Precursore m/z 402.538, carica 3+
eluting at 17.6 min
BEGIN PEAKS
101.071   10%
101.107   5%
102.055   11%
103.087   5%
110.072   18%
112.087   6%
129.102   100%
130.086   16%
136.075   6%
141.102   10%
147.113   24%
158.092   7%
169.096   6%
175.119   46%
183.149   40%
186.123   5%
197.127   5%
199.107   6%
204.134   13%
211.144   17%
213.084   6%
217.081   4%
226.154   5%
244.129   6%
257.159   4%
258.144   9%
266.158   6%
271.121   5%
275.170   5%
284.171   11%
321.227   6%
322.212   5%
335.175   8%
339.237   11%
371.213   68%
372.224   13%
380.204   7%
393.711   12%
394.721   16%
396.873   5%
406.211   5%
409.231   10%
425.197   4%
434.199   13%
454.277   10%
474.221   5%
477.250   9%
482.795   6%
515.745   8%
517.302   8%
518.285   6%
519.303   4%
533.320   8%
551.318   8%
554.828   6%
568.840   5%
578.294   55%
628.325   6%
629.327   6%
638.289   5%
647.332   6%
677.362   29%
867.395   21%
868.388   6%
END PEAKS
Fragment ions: [(101.071, "Q immonium"), (101.107, "a1"), (102.055, "E immonium"), (129.102, "y1-H2O"), (130.086, "y1-NH3"), (147.113, "y1"), (199.107, "b2-NH3"), (257.159, "y2-H2O"), (258.144, "y2-NH3"), (275.170, "y2"), (474.221, "b4"), (517.302, "y4"), (628.325, "y5-NH3")]
Top candidate: KSEESQEIQK 90%
Modified residues: none
Backbone bonds with an ion: 4 of 9
From protein: Rho-associated protein kinase 2 (Rock2, P70336)
Location: 438-447

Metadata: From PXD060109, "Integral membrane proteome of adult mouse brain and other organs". The sample was prepared from Mus musculus. Recorded for this sample: genotype: wild type; material: spleen; extract: integral membrane fraction (carbonate-extracted); time: adult. enzyme=trypsin.